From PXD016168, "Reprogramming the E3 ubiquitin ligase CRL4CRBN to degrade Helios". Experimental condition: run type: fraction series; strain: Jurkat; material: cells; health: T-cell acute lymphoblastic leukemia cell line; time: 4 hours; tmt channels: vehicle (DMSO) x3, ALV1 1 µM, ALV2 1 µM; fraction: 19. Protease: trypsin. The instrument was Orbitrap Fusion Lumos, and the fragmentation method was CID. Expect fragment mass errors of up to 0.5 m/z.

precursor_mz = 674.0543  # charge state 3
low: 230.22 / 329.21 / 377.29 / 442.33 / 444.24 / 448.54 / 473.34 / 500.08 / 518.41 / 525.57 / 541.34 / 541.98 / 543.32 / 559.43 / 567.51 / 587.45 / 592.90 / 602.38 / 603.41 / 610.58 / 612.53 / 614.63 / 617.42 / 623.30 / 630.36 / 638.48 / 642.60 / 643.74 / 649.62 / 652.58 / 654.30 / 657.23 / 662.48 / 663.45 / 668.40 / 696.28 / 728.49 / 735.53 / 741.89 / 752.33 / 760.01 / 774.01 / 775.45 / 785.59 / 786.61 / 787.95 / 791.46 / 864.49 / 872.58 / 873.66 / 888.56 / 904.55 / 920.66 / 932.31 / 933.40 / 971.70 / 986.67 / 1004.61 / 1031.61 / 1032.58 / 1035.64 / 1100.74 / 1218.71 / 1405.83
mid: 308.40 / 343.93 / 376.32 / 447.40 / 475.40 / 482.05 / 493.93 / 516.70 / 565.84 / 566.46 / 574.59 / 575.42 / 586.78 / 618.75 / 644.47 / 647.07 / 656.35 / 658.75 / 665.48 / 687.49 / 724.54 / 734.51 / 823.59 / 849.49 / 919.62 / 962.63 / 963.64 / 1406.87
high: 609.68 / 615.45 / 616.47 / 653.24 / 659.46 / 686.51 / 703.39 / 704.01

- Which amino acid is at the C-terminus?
  Lysine, K.

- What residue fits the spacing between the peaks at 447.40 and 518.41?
  Gap: 71.01 | Match: alanine (A) | Residue mass: 71.04

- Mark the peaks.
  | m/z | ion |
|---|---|
| 376.32 | y1 +K(+229.16) |
| 447.40 | y2 +A |
| 518.41 | y3 +A |
| 615.45 | y4 +P |
| 308.40 | y4(2+) |
| 686.51 | y5 +A |
| 785.59 | y6 +V |
| 872.58 | y7 +S |
| 971.70 | y8 +V |
| 962.63 | b6 |
| 482.05 | b6(2+) |
| 618.75 | b9(2+) +SVS |
| 1405.83 | b11 +VA |
| 703.39 | b11(2+) |
| 442.33 | b2-18 |
| 565.84 | b8-18(2+) |
| 609.68 | b9-18(2+) |
| 658.75 | b10-18(2+) |
| 377.29 | y1 M+1 |
| 616.47 | y4 M+1 |

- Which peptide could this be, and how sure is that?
  (+229.16)-TEQFQVSVSVAPAAK(+229.16) (prob. 0.99)

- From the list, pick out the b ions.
  b6, b9 and b11.

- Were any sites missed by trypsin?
  None were missed.

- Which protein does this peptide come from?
  Inter-alpha-trypsin inhibitor heavy chain H4 (ITIH4, Q3T052, Bos taurus), residues 126 to 140.